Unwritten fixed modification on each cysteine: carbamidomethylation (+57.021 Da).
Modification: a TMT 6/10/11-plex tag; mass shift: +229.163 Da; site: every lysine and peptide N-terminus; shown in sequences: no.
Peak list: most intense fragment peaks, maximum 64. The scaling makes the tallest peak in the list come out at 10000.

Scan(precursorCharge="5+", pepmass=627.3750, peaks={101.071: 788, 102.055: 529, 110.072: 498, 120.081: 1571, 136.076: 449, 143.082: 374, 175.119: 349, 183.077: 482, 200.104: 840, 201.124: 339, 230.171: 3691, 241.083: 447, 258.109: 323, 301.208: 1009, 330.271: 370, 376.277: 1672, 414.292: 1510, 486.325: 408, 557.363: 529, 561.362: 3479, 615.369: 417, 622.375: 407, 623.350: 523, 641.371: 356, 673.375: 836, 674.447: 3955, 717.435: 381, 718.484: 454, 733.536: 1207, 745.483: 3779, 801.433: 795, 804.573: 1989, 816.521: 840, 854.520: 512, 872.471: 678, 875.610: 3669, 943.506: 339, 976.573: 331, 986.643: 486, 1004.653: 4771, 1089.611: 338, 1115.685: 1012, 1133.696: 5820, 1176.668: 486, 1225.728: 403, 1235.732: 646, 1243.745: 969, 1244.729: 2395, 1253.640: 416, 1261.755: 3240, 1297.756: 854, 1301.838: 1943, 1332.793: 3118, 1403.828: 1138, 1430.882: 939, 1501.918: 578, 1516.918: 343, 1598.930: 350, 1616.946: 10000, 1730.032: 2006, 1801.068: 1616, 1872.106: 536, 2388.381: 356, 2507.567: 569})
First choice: AIFLAAQKEADLAAQEEAAKK
Confidence: confident
Competing matches: nothing close
PTMs: only the fixed ones
Formula: C130[13C]16H242N30[15N]4O40
Cleavages seen: 19 of 20
Protein's organism: Homo sapiens
Precursor neutral mass: 3131.839 Da
Identified fragments: {"b11": 1616.946, "y6": 1133.696, "y5": 1004.653, "b4": 674.447, "b5": 745.483, "whole tag": 230.171, "y4": 875.610, "b3": 561.362, "y7": 1261.755, "y8": 1332.793, "y7-NH3": 1244.729, "b12": 1730.032, "y3": 804.573, "b8": 1301.838, "y1": 376.277, "b13": 1801.068, "imm. F": 120.081, "b2": 414.292, "y2": 733.536, "y9": 1403.828, "y6-H2O": 1115.685, "b1": 301.208, "y7-H2O": 1243.745, "b9": 1430.882, "internal-AQ": 200.104, "b6": 816.521, "internal-KEAD": 673.375, "imm. Q": 101.071, "b10": 1501.918, "b14": 1872.106, "imm. E": 102.055, "internal-AQK": 557.363, "y5-H2O": 986.643, "internal-QKE": 615.369, "internal-QK": 486.325, "y7-H2O²⁺": 622.375, "internal-AA": 143.082, "y16": 2388.381, "b11-H2O": 1598.930, "y10": 1516.918, "internal-QE": 258.109}

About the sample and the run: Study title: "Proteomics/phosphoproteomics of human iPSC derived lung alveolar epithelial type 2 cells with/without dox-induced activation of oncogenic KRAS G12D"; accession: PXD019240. Organism(s): Homo sapiens. Proteolysis was carried out with trypsin. Data were collected on Q Exactive HF-X. These are deconvoluted peaks, so an ion of higher charge, the precursor included, can appear at its 1+ m/z.